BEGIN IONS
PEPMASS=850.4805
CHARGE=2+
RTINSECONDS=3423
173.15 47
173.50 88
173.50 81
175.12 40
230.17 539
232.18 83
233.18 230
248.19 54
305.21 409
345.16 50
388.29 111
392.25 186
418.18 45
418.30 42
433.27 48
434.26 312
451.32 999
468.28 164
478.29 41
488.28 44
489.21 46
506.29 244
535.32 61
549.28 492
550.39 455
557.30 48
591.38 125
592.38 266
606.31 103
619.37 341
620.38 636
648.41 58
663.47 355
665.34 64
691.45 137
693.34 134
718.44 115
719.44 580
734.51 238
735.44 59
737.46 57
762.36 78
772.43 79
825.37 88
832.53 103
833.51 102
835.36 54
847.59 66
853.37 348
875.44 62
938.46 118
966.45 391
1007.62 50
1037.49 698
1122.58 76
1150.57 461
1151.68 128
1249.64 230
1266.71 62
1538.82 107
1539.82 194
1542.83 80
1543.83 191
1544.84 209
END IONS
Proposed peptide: (tmtpro)-EDGSC(cam)LALVK(tmtpro)
Certainty: 99%
Intensity explained: 52%
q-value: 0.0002
Observed mass: 1698.946 Da
Order taken from the database: none
Peak annotations: 451.32 y1, 1037.49 b7, 549.28 b2, 1150.57 b8, 550.39 y2, 305.21 intact tag, 966.45 b6, 663.47 y3, 853.37 b5, 434.26 b1, 734.51 y4, 1249.64 b9, 693.34 b4, 1151.68 y8, 938.46 a6, 606.31 b3, 825.37 a5, 1122.58 a8, 847.59 y5, 665.34 a4, 1266.71 y9, 835.36 b5-H2O, 345.16 internal C(cam)LA, 1007.62 y6

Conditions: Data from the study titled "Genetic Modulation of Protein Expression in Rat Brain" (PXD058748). The sample was obtained from Rattus norvegicus. Sample conditions: material: whole brain. Protease: trypsin. The fragmentation method was HCD, and the measurements were made on Orbitrap Fusion.